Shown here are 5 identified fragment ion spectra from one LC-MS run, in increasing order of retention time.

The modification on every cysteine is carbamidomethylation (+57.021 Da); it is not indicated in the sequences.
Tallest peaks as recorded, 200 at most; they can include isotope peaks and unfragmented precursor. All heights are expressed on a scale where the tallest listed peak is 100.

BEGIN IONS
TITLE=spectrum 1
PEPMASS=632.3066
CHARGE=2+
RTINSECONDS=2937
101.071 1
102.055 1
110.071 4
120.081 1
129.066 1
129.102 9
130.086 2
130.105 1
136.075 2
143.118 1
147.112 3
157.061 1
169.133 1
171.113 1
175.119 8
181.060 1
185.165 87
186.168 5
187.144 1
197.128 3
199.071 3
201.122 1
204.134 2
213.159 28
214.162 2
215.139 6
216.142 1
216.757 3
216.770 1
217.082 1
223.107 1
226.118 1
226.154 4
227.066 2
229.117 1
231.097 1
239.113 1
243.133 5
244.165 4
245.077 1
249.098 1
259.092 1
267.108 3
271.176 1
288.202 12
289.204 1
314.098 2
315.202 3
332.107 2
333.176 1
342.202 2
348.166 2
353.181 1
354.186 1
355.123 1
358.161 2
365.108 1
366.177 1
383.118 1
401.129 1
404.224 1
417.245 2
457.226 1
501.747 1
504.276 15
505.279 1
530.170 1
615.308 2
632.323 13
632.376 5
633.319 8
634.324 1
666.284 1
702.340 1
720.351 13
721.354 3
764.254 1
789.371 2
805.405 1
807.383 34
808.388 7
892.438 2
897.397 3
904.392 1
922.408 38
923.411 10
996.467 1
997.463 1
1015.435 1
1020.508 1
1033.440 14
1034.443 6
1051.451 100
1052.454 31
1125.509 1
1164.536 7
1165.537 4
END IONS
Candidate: VIEDSSESEIR
Probability: 99%
Matched intensity: 82%
Assigned peaks:
102.055,imm. E
175.119,y1
185.165,a2
186.168,a2 isotope
199.071,int(SE-H2O)
213.159,b2
214.162,b2 isotope
215.139,int(IE-CO)
216.142,int(IE-CO) isotope
217.082,int(SE)
227.066,int(ED-H2O)
243.133,int(IE)
245.077,int(ED)
271.176,y2-NH3
288.202,y2
289.204,y2 isotope
314.098,int(EDS-H2O)
332.107,int(EDS)
342.202,b3
358.161,int(IED)
417.245,y3
457.226,b4
504.276,y4
505.279,y4 isotope
615.308,y5-H2O
702.340,y6-H2O
720.351,y6
721.354,y6 isotope
789.371,y7-H2O
807.383,y7
808.388,y7 isotope
904.392,y8-H2O
922.408,y8
923.411,y8 isotope
1033.440,y9-H2O
1034.443,y9-H2O isotope
1051.451,y9
1052.454,y9 isotope
1164.536,y10
1165.537,y10 isotope

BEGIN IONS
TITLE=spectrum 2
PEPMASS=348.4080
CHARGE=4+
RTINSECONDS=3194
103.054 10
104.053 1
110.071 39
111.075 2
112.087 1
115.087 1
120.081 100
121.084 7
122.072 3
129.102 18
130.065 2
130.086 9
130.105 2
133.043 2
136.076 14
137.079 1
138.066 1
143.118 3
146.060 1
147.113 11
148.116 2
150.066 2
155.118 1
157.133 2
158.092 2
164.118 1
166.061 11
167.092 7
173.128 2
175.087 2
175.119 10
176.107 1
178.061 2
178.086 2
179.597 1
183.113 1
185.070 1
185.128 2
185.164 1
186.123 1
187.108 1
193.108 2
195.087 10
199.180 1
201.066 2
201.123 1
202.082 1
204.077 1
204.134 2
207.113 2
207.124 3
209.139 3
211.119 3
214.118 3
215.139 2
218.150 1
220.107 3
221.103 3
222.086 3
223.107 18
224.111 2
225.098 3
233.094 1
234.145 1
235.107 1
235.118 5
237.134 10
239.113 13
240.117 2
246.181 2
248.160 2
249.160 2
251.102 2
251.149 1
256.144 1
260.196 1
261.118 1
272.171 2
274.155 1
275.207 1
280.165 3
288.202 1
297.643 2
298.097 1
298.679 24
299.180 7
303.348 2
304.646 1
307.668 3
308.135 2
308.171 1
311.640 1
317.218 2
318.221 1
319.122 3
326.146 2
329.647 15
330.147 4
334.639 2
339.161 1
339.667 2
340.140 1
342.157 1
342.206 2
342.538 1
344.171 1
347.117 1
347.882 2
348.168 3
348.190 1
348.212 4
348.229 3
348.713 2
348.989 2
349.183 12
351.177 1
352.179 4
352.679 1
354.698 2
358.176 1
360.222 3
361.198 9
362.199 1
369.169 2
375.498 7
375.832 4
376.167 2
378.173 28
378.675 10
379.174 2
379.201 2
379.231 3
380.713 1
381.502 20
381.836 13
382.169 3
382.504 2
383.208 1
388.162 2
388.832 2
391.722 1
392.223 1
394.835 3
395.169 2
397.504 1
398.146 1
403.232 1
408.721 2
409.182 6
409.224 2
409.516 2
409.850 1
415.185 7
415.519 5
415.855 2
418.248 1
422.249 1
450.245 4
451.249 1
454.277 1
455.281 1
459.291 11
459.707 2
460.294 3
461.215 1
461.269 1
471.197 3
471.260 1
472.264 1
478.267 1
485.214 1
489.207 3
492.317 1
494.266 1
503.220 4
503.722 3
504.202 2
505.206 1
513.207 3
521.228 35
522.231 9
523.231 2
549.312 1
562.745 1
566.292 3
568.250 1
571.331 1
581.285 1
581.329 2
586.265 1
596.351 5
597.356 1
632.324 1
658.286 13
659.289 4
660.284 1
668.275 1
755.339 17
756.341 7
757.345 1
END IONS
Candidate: FTHSYPHCWR
Probability: 99%
Matched intensity: 57%
Assigned peaks:
110.071,imm. H
111.075,imm. H isotope
112.087,imm. R-NH3
120.081,imm. F
121.084,imm. F isotope
133.043,imm. C(cam)
136.076,imm. Y
137.079,imm. Y isotope
158.092,y1-NH3
175.119,y1
207.124,int(PH-CO)
211.119,int(TH-CO)
221.103,int(TH-H2O)
223.107,int(SY-CO)
224.111,int(SY-CO) isotope
225.098,int(HS)
233.094,int(SY-H2O)
235.118,int(PH)
239.113,int(TH)
240.117,int(TH) isotope
251.102,int(SY)
261.118,y3++
298.097,int(HC)
308.135,int(THS-H2O)
311.640,y9++++
319.122,int(CW-CO)
326.146,int(THS)
329.647,y4++
330.147,y4++ isotope
344.171,y2-NH3
347.117,int(CW)
361.198,y2
362.199,y2 isotope
378.173,y5++
378.675,y5++ isotope
379.174,y5++ 2nd isotope
381.502,y8+++
381.836,y8+++ isotope
382.169,y8+++ 2nd isotope
382.504,y8+++ 3rd isotope
388.162,int(HSY)
415.185,y9+++
415.519,y9+++ isotope
415.855,y9+++ 2nd isotope
459.707,y6++
485.214,int(HSYP)
489.207,int(THSY)
503.220,y7++
503.722,y7++ isotope
504.202,y3-NH3
505.206,y3-NH3 isotope
521.228,y3
522.231,y3 isotope
523.231,y3 2nd isotope
562.745,y8-H2O++
658.286,y4
659.289,y4 isotope
755.339,y5
756.341,y5 isotope
757.345,y5 2nd isotope

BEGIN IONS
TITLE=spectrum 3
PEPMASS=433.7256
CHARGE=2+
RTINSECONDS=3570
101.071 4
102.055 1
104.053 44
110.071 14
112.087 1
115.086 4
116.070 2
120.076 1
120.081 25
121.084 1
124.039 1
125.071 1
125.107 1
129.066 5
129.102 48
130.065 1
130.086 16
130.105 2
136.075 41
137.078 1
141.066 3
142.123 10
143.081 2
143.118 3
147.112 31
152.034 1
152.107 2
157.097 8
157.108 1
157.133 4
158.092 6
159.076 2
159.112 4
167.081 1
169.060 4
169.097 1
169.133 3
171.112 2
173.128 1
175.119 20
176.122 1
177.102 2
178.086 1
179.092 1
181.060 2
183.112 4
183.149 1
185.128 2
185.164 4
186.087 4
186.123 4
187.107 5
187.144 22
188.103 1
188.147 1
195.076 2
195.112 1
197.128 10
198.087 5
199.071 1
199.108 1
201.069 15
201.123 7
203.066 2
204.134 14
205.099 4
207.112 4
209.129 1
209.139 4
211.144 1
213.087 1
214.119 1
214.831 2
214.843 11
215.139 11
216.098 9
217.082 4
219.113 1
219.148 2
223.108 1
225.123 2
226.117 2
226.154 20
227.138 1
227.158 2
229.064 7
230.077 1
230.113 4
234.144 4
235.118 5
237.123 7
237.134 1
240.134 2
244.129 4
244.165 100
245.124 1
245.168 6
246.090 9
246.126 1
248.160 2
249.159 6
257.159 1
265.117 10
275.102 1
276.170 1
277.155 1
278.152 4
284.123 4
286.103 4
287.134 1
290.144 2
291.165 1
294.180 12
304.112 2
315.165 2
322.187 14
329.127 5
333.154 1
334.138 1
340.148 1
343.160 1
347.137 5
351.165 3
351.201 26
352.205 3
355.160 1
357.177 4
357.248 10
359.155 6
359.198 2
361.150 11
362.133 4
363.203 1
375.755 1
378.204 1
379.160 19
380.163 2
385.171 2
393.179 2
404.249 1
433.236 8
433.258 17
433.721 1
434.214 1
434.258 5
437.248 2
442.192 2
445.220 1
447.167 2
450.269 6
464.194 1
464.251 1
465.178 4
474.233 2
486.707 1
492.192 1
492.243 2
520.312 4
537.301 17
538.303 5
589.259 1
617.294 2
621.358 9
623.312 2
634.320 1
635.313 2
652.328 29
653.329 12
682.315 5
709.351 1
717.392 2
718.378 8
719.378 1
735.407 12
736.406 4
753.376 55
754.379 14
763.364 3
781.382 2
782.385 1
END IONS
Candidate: MNTYIPK
Probability: 95%
Matched intensity: 39%
Assigned peaks:
104.053,imm. M
129.102,y1-H2O
130.086,y1-NH3
130.105,y1-H2O isotope
136.075,imm. Y
137.078,imm. Y isotope
147.112,y1
226.154,y2-H2O
227.138,y2-NH3
227.158,y2-H2O isotope
229.064,b2-NH3
244.165,y2
245.168,y2 isotope
246.090,b2
329.127,b3-H2O
347.137,b3
357.248,y3
359.198,y6-H2O++
361.150,int(NTY-H2O)
378.204,int(TYI)
379.160,int(NTY)
380.163,int(NTY) isotope
492.192,b4-H2O
492.243,int(NTYI)
520.312,y4
621.358,y5
717.392,y6-H2O
718.378,y6-NH3
719.378,y6-NH3 isotope
735.407,y6
736.406,y6 isotope

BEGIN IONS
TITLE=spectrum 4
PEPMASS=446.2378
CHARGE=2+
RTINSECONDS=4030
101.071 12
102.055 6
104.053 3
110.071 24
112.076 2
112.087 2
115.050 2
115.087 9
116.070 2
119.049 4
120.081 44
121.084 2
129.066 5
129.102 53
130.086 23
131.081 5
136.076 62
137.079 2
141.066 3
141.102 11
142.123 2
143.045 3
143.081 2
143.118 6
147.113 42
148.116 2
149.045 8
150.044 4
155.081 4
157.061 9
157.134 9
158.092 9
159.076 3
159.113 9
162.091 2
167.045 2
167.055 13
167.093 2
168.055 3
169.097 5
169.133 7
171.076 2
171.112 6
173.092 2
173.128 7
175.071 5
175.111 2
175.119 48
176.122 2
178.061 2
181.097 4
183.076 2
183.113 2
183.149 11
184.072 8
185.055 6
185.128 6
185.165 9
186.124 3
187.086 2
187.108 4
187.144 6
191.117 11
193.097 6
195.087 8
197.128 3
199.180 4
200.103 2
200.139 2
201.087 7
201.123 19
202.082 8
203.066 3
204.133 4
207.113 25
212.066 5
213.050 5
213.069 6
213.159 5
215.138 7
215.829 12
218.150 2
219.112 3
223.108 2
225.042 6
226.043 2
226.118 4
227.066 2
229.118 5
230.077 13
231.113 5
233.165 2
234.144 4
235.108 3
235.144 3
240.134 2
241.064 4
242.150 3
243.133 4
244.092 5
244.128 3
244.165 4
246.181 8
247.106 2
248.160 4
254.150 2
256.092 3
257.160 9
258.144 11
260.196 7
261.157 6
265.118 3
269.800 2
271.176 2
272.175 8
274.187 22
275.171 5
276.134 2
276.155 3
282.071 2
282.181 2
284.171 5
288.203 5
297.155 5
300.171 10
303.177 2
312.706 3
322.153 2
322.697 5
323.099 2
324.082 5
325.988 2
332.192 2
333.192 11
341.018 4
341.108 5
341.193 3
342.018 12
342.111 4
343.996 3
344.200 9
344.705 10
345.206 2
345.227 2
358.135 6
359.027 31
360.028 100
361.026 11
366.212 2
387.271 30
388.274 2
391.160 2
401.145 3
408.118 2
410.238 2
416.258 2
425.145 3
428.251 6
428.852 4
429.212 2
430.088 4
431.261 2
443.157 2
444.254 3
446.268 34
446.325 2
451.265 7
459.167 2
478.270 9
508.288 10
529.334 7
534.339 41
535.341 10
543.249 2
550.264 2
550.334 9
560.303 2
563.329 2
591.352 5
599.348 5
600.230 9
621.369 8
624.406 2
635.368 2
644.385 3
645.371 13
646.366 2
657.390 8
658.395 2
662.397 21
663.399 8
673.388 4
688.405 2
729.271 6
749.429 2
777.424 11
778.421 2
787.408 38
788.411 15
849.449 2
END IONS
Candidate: NDQFLVR
Probability: 95%
Matched intensity: 22%
Assigned peaks:
101.071,imm. Q
112.087,imm. R-NH3
120.081,imm. F
121.084,imm. F isotope
158.092,y1-NH3
175.119,y1
176.122,y1 isotope
202.082,a2
212.066,b2-H2O
213.050,b2-NH3
230.077,b2
257.160,y2-NH3
274.187,y2
341.108,b3-NH3
358.135,b3
387.271,y3
388.274,y3 isotope
391.160,int(DQF)
534.339,y4
535.341,y4 isotope
645.371,y5-NH3
662.397,y5
663.399,y5 isotope
777.424,y6
778.421,y6 isotope

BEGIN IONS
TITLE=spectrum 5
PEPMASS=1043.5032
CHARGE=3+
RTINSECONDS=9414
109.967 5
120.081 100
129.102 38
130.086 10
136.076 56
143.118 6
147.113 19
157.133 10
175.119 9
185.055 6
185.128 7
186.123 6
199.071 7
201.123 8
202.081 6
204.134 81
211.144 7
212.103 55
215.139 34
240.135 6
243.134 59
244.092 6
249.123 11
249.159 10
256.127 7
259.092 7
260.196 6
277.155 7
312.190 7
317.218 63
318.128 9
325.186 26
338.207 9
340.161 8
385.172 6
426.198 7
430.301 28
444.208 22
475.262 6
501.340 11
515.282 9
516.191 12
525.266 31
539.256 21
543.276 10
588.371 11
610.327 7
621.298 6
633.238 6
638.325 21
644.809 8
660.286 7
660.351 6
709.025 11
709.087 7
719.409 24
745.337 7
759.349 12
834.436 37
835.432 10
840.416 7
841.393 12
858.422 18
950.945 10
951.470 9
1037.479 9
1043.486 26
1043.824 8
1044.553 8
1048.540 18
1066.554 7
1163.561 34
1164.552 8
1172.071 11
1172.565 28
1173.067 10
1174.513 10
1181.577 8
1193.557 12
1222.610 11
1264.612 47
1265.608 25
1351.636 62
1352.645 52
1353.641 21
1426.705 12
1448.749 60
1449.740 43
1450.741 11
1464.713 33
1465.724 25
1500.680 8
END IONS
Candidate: LENSVTDVSDNLETFISTDDVDMSAIIGK
Probability: 99%
Matched intensity: 61%
Assigned peaks:
120.081,imm. F
129.102,y1-H2O
130.086,y1-NH3
147.113,y1
157.133,int(AI-CO)
185.128,int(AI)
186.123,y2-H2O
201.123,int(VT)
202.081,int(NS)
204.134,y2
215.139,a2
243.134,b2
244.092,int(EN)
249.123,int(TF)
317.218,y3
426.198,b4-H2O
430.301,y4
444.208,b4
501.340,y5
515.282,a5
525.266,b5-H2O
543.276,b5
588.371,y6
719.409,y7
759.349,b7
834.436,y8
835.432,y8 isotope
840.416,b8-H2O
841.393,b8-NH3
858.422,b8
1037.479,prec-H2O+++
1048.540,y10
1163.561,y11
1174.513,b11
1264.612,y12
1265.608,y12 isotope
1351.636,y13
1352.645,y13 isotope
1353.641,y13 2nd isotope
1464.713,y14
1465.724,y14 isotope
1500.680,b14-NH3

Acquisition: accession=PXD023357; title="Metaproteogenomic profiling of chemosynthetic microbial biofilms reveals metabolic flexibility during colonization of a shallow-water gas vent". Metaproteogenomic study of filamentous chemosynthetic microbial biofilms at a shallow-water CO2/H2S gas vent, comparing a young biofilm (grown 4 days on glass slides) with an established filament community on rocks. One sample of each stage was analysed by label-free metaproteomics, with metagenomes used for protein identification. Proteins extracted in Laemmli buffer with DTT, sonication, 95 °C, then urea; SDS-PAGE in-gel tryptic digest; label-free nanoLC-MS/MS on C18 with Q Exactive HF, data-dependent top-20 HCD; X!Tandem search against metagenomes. Sample conditions: organism: microbial mat metagenome (Epsilon- and Gammaproteobacteria); material: filamentous microbial biofilm; setting: shallow-water marine gas vent, about 3 m depth; extract: total protein, Laemmli buffer and urea, in-gel trypsin digest; method: label-free nanoLC-MS/MS, C18, Q Exactive HF, data-dependent acquisition. The digesting enzyme was trypsin.